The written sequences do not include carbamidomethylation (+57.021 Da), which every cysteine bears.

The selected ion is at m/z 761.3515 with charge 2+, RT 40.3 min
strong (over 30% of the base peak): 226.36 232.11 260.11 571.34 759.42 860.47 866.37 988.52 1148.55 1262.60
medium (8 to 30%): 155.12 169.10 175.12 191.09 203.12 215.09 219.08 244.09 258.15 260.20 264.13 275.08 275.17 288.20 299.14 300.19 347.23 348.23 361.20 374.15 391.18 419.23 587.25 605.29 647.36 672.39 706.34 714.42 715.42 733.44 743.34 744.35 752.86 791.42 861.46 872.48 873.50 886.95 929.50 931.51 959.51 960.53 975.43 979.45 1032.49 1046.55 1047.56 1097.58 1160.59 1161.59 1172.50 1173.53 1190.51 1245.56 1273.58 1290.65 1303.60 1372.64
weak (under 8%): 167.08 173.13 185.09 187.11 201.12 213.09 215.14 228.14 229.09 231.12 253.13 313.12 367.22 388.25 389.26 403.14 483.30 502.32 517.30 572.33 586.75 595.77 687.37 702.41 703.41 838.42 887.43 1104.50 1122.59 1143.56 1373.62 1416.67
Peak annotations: 232.11: a2, 1262.60: y11, 988.52: y9, 860.47: y7, 1148.55: y10, 571.34: y4, 260.11: b2, 759.42: y6, 374.15: b3, 175.12: y1, 931.51: y8, 672.39: y5, 1245.56: y11-NH3, 361.20: y2, 403.14: int. NCGA
Putative peptide: CVNCGATSTPLWR, 99%
Modified residues: only the fixed ones
Chemical formula: C63H100N20O20S2
Theoretical neutral mass: 1520.6864 Da
Precursor error: +1.3 ppm
Backbone bonds with an ion: 10 of 12
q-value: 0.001
Protein match: Trans-acting T-cell-specific transcription factor GATA-3 (GATA3, P23771)
Position in protein: 263-275
Termini: one end was not made by the enzyme

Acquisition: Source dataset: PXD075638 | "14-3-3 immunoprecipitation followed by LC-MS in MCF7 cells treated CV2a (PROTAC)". Species: Homo sapiens. Pan-14-3-3 antibody immunoprecipitation from 1 mg lysate on protein A/G magnetic beads, on-bead trypsin digestion, C18 desalting; nanoLC C18 50 cm, 68 min gradient, Orbitrap Exploris 480, DDA HCD positive mode. The peptides result from digestion with trypsin. MS/MS on Orbitrap Exploris 480, fragmentation by HCD.